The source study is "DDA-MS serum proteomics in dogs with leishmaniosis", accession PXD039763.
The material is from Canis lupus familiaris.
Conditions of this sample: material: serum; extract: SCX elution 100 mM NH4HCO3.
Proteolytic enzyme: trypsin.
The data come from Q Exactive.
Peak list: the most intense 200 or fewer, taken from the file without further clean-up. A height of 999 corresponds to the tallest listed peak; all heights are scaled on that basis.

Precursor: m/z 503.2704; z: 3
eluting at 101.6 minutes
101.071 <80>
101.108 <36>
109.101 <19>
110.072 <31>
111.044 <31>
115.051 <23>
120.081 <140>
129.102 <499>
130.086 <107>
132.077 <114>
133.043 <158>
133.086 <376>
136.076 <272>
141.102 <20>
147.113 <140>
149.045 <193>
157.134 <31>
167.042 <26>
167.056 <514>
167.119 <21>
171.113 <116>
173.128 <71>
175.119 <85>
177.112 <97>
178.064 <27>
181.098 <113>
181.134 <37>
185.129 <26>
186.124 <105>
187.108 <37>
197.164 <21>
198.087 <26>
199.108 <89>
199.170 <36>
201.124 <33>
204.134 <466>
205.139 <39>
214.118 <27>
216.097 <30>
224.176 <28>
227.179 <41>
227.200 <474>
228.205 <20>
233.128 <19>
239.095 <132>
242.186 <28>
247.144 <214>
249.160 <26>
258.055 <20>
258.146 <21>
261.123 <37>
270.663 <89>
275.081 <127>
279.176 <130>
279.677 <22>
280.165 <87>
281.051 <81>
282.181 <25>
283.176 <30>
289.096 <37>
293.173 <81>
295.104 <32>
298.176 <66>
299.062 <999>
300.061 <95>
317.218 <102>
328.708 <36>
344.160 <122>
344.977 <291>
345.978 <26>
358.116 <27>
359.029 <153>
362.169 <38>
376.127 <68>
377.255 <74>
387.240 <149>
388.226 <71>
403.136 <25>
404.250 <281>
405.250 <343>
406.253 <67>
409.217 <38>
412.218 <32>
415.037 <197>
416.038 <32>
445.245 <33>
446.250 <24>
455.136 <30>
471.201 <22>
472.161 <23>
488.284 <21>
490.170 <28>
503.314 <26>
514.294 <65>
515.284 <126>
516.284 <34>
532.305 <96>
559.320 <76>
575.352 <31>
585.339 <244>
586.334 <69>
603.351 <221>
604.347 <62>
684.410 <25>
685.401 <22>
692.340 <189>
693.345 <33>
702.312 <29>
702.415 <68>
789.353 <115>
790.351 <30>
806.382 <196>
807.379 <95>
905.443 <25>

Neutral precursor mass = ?
1506.789 Da, obtained as 3 × (m/z − 1.00728).

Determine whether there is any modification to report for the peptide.
Yes, it bears carbamidomethylation on C8.

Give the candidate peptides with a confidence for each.
KIYPTVNC[Carbamidomethyl]QSLGK
Match confidence: secure

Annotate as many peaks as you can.
101.071 -> imm(Q); 101.108 -> a1; 129.102 -> y1-H2O; 130.086 -> y1-NH3; 133.043 -> imm(C(cam)); 136.076 -> imm(Y); 147.113 -> y1; 186.124 -> y2-H2O; 187.108 -> y2-NH3; 204.134 -> y2; 205.139 -> y2 iso1; 224.176 -> b2-H2O; 242.186 -> b2; 258.146 -> y5-NH3²⁺; 280.165 -> int PTV-H2O; 293.173 -> b5-H2O²⁺; 298.176 -> int PTV; 317.218 -> y3; 344.160 -> int YPT-H2O; 358.116 -> int C[Carbamidomethyl]QS-H2O; 362.169 -> int YPT; 376.127 -> int C[Carbamidomethyl]QS; 377.255 -> a3; 387.240 -> b3-H2O; 388.226 -> b3-NH3; 403.136 -> int NC[Carbamidomethyl]Q; 404.250 -> y4; 405.250 -> b3; 406.253 -> b3 iso1; 412.218 -> int PTVN; 490.170 -> int NC[Carbamidomethyl]QS; 514.294 -> y5-H2O; 515.284 -> y5-NH3; 516.284 -> y5-NH3 iso1; 532.305 -> y5; 575.352 -> a5; 585.339 -> b5-H2O; 603.351 -> b5; 684.410 -> b6-H2O; 692.340 -> y6; 693.345 -> y6 iso1; 702.415 -> b6; 789.353 -> y7-NH3; 790.351 -> y7-NH3 iso1; 806.382 -> y7; 807.379 -> y7 iso1; 905.443 -> y8

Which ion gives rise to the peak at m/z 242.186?
Ion b2 is the peak at m/z 242.186: the first 2 residues (KI), charge 1+.

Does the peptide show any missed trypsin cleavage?
1, after K1.

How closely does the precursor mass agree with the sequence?
The deviation from the calculated m/z of 503.2694 is +1.9 ppm.

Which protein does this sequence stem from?
Thiol proteinase inhibitor (A0A8C0SVC3), residues 363 to 375 (shared; other genes: 4).